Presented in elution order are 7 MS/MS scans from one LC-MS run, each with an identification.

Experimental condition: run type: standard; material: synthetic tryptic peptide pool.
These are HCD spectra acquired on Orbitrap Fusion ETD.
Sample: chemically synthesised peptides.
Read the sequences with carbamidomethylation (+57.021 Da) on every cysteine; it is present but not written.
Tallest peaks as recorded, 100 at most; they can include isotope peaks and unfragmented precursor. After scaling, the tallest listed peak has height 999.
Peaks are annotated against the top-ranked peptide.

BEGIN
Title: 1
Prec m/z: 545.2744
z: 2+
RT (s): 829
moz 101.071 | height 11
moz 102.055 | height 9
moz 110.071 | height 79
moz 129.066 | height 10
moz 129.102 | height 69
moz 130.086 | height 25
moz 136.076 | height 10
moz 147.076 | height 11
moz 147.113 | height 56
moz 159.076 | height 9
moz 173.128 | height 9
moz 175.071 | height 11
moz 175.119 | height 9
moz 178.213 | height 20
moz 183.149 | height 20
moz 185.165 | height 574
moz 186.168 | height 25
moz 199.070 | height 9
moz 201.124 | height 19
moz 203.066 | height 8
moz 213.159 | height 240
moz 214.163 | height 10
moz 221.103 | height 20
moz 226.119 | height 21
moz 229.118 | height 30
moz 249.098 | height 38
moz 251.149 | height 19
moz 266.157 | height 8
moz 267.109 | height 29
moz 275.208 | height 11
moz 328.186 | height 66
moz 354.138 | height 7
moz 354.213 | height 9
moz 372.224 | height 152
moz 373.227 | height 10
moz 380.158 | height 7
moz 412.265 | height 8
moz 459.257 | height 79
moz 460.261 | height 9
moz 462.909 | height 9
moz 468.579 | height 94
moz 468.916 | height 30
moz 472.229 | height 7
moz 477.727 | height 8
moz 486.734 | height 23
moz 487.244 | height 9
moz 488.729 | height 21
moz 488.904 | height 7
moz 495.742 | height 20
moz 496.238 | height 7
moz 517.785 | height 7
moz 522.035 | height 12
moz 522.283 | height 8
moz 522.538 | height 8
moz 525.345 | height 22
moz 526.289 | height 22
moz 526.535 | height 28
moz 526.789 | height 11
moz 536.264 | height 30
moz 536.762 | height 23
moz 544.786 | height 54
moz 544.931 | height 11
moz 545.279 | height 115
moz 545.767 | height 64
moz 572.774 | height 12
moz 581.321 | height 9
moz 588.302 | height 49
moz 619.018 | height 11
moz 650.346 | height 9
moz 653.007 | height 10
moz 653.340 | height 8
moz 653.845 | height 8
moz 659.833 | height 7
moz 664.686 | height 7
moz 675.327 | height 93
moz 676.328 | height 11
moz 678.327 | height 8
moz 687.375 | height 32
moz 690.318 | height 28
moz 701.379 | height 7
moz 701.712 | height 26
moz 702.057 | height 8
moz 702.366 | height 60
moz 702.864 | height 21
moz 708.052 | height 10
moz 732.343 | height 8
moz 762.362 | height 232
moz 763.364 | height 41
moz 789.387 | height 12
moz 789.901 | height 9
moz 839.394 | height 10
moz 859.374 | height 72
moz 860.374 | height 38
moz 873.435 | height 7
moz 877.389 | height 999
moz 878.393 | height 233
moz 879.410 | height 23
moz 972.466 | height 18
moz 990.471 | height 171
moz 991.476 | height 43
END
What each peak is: 147.113 y1 +K, 372.224 y3 +PQ, 459.257 y4 +S, 588.302 y5 +E, 675.327 y6 +S, 762.362 y7 +S, 877.389 y8 +D, 990.471 y9 +L, 495.742 y9^2, 213.159 b2 +VL, 328.186 b3 +D, 129.102 y1-H2O, 130.086 y1-NH3, 354.213 y3-H2O, 859.374 y8-H2O, 972.466 y9-H2O, 486.734 y9-H2O^2, 185.165 a2, 536.264 precursor-H2O^2, 545.279 precursor^2, 147.076 int SS-CO, 175.071 int SS, 201.124 int LD-CO, 203.066 int DS, 226.119 int PQ, 229.118 int LD, 101.071 imm. Q, 102.055 imm. E, 186.168 a2 M+1, 214.163 b2 M+1, 373.227 y3 M+1, 460.261 y4 M+1, 496.238 y9^2 M+1, 536.762 precursor-H2O^2 M+1, 676.328 y6 M+1, 763.364 y7 M+1, 860.374 y8-H2O M+1, 878.393 y8 M+1, 879.410 y8 M+2, 991.476 y9 M+1
Possible identities:
#1 VLDSSESPQK, 99%
Share of listed intensity explained: 77% | Order not shown by the fragments: P8-Q9

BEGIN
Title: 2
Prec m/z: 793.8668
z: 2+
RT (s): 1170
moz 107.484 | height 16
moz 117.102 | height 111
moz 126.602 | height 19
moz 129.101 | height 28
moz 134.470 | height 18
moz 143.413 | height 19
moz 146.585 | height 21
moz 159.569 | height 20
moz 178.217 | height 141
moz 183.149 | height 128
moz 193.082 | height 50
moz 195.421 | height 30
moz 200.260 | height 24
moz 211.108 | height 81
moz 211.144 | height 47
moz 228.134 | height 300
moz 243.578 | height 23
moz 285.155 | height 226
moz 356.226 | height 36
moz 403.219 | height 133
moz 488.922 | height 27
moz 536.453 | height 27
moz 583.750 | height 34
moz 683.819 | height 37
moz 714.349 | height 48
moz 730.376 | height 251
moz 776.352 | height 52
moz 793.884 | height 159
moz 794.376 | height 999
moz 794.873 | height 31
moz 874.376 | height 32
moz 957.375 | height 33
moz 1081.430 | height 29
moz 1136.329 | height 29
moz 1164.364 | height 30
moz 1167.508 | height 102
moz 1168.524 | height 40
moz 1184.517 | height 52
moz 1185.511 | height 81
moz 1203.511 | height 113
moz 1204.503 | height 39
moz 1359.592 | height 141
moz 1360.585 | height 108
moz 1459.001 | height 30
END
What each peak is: 193.082 y2 +SS, 403.219 y4 +PI, 714.349 y7 +HSS, 874.376 y8 +C, 1203.511 y11 +NSQ, 1359.592 y13 +GV, 228.134 b2 +VQ, 285.155 b3 +G, 1184.517 b11, 1185.511 y11-H2O, 211.108 b2-NH3, 583.750 b11-H2O^2, 183.149 int PI-CO, 211.144 int PI, 1204.503 y11 M+1, 1360.585 y13 M+1
Possible identities:
#1 VQGVNSQCHSSPISS, 99%
Share of listed intensity explained: 40% | Order not shown by the fragments: V1-Q2, N5-Q7, H9-S11, P12-I13

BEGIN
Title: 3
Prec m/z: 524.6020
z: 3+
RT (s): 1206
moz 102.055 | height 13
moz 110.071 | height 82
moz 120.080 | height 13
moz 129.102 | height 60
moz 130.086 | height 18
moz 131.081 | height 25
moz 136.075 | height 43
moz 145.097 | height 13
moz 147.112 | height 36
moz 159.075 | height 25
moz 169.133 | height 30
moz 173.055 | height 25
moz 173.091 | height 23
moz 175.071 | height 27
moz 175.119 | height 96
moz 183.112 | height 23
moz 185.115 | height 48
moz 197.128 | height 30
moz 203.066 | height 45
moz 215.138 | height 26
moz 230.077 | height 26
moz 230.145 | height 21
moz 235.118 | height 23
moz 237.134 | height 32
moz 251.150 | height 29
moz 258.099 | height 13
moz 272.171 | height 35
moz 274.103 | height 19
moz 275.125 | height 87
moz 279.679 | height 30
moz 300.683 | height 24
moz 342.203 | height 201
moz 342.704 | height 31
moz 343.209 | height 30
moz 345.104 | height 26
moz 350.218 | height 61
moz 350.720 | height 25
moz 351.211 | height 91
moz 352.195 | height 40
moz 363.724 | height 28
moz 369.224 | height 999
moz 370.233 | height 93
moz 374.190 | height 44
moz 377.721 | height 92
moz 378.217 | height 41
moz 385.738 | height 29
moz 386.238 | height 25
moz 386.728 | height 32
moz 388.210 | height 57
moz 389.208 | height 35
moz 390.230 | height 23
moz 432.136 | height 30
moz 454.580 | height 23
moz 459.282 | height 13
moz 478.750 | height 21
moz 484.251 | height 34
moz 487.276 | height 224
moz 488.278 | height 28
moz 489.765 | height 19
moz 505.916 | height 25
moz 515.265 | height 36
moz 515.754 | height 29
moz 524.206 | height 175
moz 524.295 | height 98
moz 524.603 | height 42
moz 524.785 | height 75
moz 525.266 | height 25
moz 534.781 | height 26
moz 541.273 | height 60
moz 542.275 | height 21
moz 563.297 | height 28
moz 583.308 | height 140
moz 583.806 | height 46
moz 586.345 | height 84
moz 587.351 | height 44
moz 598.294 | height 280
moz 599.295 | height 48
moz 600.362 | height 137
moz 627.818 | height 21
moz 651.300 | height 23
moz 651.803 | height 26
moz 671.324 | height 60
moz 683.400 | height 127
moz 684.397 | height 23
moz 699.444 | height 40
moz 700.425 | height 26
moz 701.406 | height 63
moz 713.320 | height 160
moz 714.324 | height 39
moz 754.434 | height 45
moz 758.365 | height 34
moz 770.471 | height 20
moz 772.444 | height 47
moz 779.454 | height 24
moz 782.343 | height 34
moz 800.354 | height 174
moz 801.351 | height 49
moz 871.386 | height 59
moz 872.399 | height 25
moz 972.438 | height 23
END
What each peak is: 175.119 y1 +R, 272.171 y2 +P, 369.224 y3 +P, 185.115 y3^2, 484.251 y4 +D, 541.273 y5 +G, 598.294 y6 +G, 713.320 y7 +D, 800.354 y8 +S, 871.386 y9 +A, 972.438 y10 +T, 275.125 b2 +HH, 388.210 b3 +L, 487.276 b4 +V, 600.362 b5 +L, 300.683 b5^2, 701.406 b6 +T, 351.211 b6^2, 772.444 b7 +A, 386.728 b7^2, 352.195 y3-NH3, 782.343 y8-H2O, 683.400 b6-H2O, 342.203 b6-H2O^2, 754.434 b7-H2O, 377.721 b7-H2O^2, 478.750 b9-H2O^2, 459.282 a4, 524.603 precursor^3, 131.081 int AS-CO, 145.097 int TA-CO, 159.075 int AS, 173.055 int DG, 173.091 int TA, 175.071 int SD-CO, 197.128 int LT-H2O, 203.066 int SD, 215.138 int LT, 230.077 int DGG, 251.150 int HL, 274.103 int ASD, 345.104 int DGGD, 350.218 int HLV, 110.071 imm. H, 342.704 b6-H2O^2 M+1, 370.233 y3 M+1, 378.217 b7-H2O^2 M+1, 488.278 b4 M+1, 542.275 y5 M+1, 599.295 y6 M+1, 684.397 b6-H2O M+1, 714.324 y7 M+1, 801.351 y8 M+1, 872.399 y9 M+1
Possible identities:
#1 HHLVLTASDGGDPPR, 99%
Share of listed intensity explained: 70% | Order not shown by the fragments: none

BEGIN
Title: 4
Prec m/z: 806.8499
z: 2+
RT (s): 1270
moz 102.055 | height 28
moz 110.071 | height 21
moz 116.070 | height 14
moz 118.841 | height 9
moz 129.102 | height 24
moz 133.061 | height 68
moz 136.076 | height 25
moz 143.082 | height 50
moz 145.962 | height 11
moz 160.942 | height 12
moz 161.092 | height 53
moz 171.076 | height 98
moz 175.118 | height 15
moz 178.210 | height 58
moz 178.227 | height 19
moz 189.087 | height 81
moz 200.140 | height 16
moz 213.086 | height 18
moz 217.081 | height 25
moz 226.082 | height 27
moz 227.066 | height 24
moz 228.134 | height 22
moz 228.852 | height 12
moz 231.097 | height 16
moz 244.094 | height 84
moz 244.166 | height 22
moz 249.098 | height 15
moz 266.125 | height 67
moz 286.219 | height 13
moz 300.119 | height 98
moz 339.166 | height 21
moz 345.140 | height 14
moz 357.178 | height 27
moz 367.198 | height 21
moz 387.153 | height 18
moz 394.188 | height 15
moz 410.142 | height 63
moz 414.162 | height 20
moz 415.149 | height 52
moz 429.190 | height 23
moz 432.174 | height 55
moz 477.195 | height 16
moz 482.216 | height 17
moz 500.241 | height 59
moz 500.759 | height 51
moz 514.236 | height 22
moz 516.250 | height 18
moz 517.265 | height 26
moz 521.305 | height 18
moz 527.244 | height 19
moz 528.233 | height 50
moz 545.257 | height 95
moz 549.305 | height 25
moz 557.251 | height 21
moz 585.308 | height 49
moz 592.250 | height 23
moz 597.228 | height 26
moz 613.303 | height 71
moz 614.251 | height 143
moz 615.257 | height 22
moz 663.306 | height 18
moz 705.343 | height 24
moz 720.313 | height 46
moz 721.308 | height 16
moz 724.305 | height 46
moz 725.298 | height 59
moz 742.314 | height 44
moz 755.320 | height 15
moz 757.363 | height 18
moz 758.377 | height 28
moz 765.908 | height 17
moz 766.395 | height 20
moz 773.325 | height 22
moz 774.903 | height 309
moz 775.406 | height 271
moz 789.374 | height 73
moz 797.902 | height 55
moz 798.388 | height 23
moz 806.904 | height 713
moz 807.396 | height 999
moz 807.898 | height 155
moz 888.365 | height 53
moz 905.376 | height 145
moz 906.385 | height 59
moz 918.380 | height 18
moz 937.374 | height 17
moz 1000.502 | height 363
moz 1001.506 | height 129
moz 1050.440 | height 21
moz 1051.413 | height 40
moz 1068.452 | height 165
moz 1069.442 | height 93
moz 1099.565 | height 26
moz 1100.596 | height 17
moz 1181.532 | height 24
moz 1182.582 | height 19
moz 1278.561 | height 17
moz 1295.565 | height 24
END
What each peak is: 133.061 y1 +N, 477.195 y4 +QSE, 614.251 y5 +H, 742.314 y6 +Q, 905.376 y7 +Y, 1068.452 y8 +Y, 1181.532 y9 +L, 1295.565 y10 +N, 189.087 b2 +ST, 432.174 b4 +EN, 545.257 b5 +L, 244.094 y2-H2O, 597.228 y5-NH3, 724.305 y6-H2O, 1050.440 y8-H2O, 1051.413 y8-NH3, 171.076 b2-H2O, 300.119 b3-H2O, 414.162 b4-H2O, 415.149 b4-NH3, 527.244 b5-H2O, 528.233 b5-NH3, 161.092 a2, 517.265 a5, 200.140 int NL-CO, 213.086 int TE-H2O, 217.081 int SE, 228.134 int NL, 231.097 int TE, 266.125 int QH, 339.166 int ENL-H2O, 345.140 int TEN, 357.178 int ENL, 394.188 int QHQ, 429.190 int YQH, 557.251 int YQHQ, 592.250 int YYQH, 102.055 imm. E, 110.071 imm. H, 136.076 imm. Y, 615.257 y5 M+1, 906.385 y7 M+1, 1069.442 y8 M+1
Possible identities:
#1 STENLYYQHQSEN, 99%
Share of listed intensity explained: 32% | Order not shown by the fragments: S1-T2, Q10-E12

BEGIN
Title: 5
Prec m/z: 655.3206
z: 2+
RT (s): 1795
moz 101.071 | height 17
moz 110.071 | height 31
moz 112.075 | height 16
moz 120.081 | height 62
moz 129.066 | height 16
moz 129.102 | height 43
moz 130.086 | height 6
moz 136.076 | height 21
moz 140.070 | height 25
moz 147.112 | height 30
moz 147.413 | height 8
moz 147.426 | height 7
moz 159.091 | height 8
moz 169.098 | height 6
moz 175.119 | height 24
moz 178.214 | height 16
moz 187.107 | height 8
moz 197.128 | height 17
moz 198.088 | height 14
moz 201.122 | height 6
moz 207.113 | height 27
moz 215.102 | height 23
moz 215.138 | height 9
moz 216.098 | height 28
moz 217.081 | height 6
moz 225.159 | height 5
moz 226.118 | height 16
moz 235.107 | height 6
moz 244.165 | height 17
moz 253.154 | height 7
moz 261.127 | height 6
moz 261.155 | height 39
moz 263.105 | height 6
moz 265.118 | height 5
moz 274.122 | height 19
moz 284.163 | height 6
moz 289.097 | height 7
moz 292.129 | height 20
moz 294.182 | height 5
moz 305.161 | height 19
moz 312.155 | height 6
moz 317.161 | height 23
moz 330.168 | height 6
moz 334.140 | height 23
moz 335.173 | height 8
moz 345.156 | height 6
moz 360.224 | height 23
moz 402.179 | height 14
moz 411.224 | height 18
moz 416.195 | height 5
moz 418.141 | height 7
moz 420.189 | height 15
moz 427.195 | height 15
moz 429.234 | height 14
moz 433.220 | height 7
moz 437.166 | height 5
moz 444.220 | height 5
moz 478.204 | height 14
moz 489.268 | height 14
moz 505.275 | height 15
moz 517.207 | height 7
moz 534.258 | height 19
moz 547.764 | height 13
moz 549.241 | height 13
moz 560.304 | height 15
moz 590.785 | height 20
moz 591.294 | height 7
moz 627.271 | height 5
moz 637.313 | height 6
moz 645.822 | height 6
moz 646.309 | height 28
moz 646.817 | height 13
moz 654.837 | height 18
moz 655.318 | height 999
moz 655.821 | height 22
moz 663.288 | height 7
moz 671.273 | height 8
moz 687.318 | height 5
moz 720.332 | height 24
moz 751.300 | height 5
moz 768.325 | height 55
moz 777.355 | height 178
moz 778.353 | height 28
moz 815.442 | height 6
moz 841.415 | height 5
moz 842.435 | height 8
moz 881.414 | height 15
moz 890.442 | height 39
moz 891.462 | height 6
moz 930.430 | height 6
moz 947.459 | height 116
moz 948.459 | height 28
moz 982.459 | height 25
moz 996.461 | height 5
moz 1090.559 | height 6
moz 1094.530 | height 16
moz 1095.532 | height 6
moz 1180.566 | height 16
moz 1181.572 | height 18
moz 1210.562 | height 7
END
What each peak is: 671.273 y6, 768.325 y7 +P, 881.414 y8 +L, 982.459 y9 +T, 1210.562 y11 +DI, 215.102 b2 +VD, 429.234 b4 +IT, 1090.559 b10, 751.300 y7-NH3, 411.224 b4-H2O, 187.107 a2, 646.309 precursor-H2O^2, 655.318 precursor^2, 110.071 imm. H, 646.817 precursor-H2O^2 M+1, 655.821 precursor^2 M+1
Possible identities:
#1 VDITLPHNEANS, 95%
Share of listed intensity explained: 47% | Order not shown by the fragments: H7-A10, N11-S12

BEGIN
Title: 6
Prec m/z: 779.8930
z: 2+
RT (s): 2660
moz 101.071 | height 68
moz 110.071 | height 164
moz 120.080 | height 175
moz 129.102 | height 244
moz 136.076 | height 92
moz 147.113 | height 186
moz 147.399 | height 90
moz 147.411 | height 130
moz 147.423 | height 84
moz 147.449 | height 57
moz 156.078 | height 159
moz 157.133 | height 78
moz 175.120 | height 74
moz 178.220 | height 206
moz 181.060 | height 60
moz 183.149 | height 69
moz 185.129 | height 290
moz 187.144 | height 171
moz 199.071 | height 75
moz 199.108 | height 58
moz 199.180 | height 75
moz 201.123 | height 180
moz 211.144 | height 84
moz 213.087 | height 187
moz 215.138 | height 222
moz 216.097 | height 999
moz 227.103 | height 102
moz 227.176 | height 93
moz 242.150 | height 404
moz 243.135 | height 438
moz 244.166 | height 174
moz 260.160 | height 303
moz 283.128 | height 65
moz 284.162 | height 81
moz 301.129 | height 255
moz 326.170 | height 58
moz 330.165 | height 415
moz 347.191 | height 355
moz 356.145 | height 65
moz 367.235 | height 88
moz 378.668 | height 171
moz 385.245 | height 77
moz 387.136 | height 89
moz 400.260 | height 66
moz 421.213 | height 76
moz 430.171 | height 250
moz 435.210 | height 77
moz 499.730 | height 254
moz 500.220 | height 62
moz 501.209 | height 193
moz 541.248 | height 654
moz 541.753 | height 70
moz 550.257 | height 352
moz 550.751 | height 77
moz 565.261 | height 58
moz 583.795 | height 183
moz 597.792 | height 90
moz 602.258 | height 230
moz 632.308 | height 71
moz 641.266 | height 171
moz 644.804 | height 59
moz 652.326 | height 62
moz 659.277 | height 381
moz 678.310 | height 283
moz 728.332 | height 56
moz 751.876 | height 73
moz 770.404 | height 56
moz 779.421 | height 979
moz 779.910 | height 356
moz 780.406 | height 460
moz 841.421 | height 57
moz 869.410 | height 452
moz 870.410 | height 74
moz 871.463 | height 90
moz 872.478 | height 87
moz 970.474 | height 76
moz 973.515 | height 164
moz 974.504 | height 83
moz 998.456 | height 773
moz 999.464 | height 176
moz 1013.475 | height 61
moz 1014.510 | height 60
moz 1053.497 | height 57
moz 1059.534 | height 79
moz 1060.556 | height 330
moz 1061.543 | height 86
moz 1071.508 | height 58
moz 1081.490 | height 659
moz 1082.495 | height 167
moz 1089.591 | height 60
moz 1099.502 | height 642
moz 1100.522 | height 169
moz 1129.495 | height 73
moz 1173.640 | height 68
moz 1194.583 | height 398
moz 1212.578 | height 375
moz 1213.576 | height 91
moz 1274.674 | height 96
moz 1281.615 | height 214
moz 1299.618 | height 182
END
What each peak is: 260.160 y2 +QL, 347.191 y3 +S, 301.129 b2 +YH, 430.171 b3 +E, 501.209 b4 +A, 602.258 b5 +T, 659.277 b6 +G, 378.668 b7^2 +P, 869.410 b8 +L, 435.210 b8^2, 998.456 b9 +E, 499.730 b9^2, 1099.502 b10 +T, 550.257 b10^2, 1212.578 b11 +I, 1299.618 b12 +S, 242.150 y2-H2O, 243.135 y2-NH3, 330.165 y3-NH3, 641.266 b6-H2O, 1081.490 b10-H2O, 541.248 b10-H2O^2, 1194.583 b11-H2O, 597.792 b11-H2O^2, 1281.615 b12-H2O, 841.421 a8, 1071.508 a10, 183.149 int PL-CO, 187.144 int TI-CO, 201.123 int IS, 211.144 int PL, 215.138 int TI, 216.097 int SQ, 101.071 imm. Q, 110.071 imm. H, 136.076 imm. Y, 541.753 b10-H2O^2 M+1, 550.751 b10^2 M+1, 870.410 b8 M+1, 999.464 b9 M+1, 1082.495 b10-H2O M+1, 1100.522 b10 M+1, 1213.576 b11 M+1
Possible identities:
#1 YHEATGPLETISQL, 99%
Share of listed intensity explained: 61% | Order not shown by the fragments: Y1-H2, Q13-L14

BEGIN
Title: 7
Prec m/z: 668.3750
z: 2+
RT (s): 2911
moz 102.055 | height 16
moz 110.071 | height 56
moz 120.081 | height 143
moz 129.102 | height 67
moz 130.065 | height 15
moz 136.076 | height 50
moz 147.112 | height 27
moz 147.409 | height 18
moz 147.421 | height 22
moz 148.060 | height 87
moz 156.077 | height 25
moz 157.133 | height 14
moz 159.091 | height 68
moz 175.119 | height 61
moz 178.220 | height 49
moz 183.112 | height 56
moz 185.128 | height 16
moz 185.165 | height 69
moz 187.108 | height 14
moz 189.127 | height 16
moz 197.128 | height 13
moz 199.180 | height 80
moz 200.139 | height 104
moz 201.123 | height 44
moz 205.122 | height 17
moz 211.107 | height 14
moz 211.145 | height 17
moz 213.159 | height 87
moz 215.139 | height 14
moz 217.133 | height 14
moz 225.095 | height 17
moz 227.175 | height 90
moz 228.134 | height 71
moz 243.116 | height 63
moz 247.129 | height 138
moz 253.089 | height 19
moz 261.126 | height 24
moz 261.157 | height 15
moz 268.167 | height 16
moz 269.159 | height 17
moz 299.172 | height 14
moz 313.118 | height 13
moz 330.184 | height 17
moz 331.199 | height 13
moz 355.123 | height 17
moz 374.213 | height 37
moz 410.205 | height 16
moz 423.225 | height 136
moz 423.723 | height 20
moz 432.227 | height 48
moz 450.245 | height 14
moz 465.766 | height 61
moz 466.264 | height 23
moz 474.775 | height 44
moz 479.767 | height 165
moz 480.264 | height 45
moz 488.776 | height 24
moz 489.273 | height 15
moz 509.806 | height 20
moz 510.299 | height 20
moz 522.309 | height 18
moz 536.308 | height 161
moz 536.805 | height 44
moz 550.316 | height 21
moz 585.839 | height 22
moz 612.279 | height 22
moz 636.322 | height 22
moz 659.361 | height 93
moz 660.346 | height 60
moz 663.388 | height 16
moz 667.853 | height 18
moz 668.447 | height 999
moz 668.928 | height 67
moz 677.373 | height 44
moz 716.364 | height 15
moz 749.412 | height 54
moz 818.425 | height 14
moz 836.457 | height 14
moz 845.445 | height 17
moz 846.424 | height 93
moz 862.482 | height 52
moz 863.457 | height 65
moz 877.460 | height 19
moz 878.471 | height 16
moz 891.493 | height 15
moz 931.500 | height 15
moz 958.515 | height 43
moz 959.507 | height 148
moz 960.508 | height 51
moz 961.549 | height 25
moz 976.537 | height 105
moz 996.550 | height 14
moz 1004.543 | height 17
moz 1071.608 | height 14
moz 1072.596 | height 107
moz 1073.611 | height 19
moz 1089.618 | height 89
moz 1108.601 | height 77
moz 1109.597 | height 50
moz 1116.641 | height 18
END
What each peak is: 148.060 y1 +E, 247.129 y2 +V, 228.134 b2 +QV, 299.172 b3 +A, 677.373 b6 +QLH, 863.457 b7 +W, 432.227 b7^2, 976.537 b8 +I, 488.776 b8^2, 1089.618 b9 +L, 211.107 b2-NH3, 410.205 b4-NH3, 522.309 b5-H2O, 660.346 b6-NH3, 330.184 b6-H2O^2, 845.445 b7-H2O, 846.424 b7-NH3, 423.225 b7-H2O^2, 959.507 b8-NH3, 479.767 b8-H2O^2, 1071.608 b9-H2O, 1072.596 b9-NH3, 536.308 b9-H2O^2, 585.839 b10-H2O^2, 200.139 a2, 185.165 int LV-CO, 199.180 int IL-CO, 213.159 int LV, 227.175 int IL, 450.245 int AQLH, 550.316 int LHWI, 102.055 imm. E, 110.071 imm. H, 159.091 imm. W, 423.723 b7-H2O^2 M+1, 480.264 b8-H2O^2 M+1, 489.273 b8^2 M+1, 536.805 b9-H2O^2 M+1, 960.508 b8-NH3 M+1, 1073.611 b9-NH3 M+1
Possible identities:
#1 QVAQLHWILVE, 99%
Share of listed intensity explained: 47% | Order not shown by the fragments: Q1-V2, Q4-H6